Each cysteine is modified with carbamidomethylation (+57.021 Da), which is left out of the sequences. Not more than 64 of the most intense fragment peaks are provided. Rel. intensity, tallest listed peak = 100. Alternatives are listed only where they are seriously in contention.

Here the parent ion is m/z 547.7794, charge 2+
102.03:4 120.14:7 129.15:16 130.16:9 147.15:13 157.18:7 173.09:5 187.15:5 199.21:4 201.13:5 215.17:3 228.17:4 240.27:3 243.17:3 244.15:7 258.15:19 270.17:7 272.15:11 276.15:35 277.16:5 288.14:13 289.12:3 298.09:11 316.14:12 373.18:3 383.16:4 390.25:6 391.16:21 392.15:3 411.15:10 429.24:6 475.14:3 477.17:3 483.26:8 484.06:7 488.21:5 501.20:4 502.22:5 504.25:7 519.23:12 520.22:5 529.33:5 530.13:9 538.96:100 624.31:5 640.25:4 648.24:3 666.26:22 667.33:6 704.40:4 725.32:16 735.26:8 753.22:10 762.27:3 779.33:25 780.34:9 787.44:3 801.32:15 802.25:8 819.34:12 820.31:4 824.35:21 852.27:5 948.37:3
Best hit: EWLFKDEK
Probability: 99%
Calculated mass: 1093.5444 Da; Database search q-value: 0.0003; Measured neutral mass: 1093.544 Da; Order not shown by the fragments: none
Labelled peaks:
  102.03 a1
  120.14 imm. F
  129.15 y1-H2O
  147.15 y1
  258.15 y2-H2O
  276.15 y2
  288.14 a2
  298.09 b2-H2O
  316.14 b2
  373.18 y3-H2O
  390.25 y6 2+
  391.16 y3
  392.15 y3 iso1
  411.15 b3-H2O
  429.24 b3
  483.26 y7 2+
  501.20 y4-H2O
  502.22 y4-NH3
  519.23 y4
  520.22 y4 iso1
  538.96 precursor-H2O 2+
  648.24 y5-H2O
  666.26 y5
  667.33 y5 iso1
  704.40 b5
  762.27 y6-NH3
  779.33 y6
  780.34 y6 iso1
  801.32 b6-H2O
  802.25 b6-H2O iso1
  819.34 b6
  820.31 b6 iso1
  948.37 b7

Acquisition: For digestion, trypsin was used. Frag. method: HCD. Fragments were measured at unit resolution, so match them within 0.5 m/z.